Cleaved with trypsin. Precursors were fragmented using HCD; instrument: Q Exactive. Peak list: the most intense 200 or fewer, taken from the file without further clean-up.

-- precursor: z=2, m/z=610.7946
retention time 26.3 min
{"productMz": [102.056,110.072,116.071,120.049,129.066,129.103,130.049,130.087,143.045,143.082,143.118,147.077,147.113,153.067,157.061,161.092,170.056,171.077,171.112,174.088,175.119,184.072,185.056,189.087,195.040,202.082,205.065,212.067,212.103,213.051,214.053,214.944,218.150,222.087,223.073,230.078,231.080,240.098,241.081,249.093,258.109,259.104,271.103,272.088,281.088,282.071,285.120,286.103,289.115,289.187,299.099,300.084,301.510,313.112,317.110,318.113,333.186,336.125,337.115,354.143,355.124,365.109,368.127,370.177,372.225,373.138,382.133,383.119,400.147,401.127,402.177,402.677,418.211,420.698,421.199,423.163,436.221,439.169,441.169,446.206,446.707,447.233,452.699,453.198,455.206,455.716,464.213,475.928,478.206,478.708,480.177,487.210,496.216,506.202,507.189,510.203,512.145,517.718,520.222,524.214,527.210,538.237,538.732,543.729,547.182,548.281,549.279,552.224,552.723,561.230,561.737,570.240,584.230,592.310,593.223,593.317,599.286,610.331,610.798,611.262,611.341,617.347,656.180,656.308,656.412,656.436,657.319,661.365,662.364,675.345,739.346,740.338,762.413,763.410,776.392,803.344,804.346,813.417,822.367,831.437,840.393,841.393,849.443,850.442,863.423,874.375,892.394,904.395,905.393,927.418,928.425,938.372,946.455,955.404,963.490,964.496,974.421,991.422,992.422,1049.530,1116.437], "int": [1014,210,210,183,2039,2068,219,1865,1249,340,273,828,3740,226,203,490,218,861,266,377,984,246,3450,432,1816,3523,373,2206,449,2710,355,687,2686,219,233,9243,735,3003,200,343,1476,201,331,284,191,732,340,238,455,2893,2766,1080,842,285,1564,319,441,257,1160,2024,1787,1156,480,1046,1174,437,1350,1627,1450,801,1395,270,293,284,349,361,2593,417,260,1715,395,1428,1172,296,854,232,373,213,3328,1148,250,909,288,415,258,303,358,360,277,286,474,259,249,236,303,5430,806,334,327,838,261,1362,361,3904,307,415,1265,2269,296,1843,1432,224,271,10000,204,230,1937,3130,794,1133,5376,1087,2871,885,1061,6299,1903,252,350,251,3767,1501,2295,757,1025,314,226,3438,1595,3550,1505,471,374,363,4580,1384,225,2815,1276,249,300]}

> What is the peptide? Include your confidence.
{"EQNSTITNSAR": "99%"}

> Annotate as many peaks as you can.
102.056: a1
175.119: y1
240.098: b2-18
241.081: b2-17
258.109: b2
333.186: y3
354.143: b3-18
355.124: b3-17
441.169: b4-18
447.233: y4
548.281: y5
610.798: parent^2+
661.365: y6
662.364: y6 13C
762.413: y7
763.410: y7 13C
831.437: y8-18
849.443: y8
850.442: y8 13C
946.455: y9-17
963.490: y9
964.496: y9 13C

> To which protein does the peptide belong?
Mitotic spindle assembly checkpoint protein MAD1 (MAD1L1, A0A8V0ZC99, Gallus gallus), residues 373 to 383.

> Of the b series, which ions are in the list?
b2.